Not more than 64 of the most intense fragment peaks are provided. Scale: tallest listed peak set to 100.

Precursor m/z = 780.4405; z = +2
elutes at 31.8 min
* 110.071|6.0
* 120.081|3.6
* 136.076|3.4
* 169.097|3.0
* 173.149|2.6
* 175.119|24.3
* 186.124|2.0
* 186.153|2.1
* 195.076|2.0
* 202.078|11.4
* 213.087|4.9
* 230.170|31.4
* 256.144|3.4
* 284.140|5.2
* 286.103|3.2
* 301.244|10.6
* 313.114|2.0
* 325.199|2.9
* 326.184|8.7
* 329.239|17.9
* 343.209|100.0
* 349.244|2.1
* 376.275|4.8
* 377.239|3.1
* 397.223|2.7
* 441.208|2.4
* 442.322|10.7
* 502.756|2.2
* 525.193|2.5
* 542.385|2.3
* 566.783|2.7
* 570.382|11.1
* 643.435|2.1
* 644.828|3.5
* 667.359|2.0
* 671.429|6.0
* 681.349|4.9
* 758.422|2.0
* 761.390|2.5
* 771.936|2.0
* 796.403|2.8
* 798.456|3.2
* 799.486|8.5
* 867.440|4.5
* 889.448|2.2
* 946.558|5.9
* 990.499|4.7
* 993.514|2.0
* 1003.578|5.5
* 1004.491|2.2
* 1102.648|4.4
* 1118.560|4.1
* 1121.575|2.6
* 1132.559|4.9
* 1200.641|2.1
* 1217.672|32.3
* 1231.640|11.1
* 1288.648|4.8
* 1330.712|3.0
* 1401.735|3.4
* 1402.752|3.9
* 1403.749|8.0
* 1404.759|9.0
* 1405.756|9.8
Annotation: 175.119 is y_1 +R; 343.209 is y_3 +PA; 761.390 is y_7; 889.448 is y_8 +Q; 990.499 is y_9 +T; 1118.560 is y_10 +Q; 1231.640 is y_11 +L; 329.239 is b_1 +[TMT6plex]-V; 442.322 is b_2 +L; 570.382 is b_3 +Q; 671.429 is b_4 +T; 799.486 is b_5 +Q; 946.558 is b_6 +F; 1003.578 is b_7 +G; 1102.648 is b_8 +V; 1217.672 is b_9 +D; 325.199 is y_3-H2O; 326.184 is y_3-NH3; 441.208 is y_4-NH3; 1200.641 is b_9-NH3; 301.244 is a_1; 542.385 is a_3; 643.435 is a_4; 169.097 is int PA; 213.087 is int DP; 120.081 is imm. F; 230.170 is tag ion
First choice: [TMT6plex]-VLQTQFGVDPAR (prob. 0.99)
Formula: C67[13C]4H115N18[15N]O20
Precursor mass error: -0.4 ppm
Cleavages seen: 10 of 11
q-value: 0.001
Residues the ladder does not order: P10-A11

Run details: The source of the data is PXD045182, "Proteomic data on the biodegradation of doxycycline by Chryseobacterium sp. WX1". The sample material stems from Chryseobacterium sp. P567. The sample: strain: WX1; material: cells; time: 24 h; medium: doxycycline degradation medium. Proteolysis was carried out with trypsin. These are HCD spectra acquired on Orbitrap Exploris 480.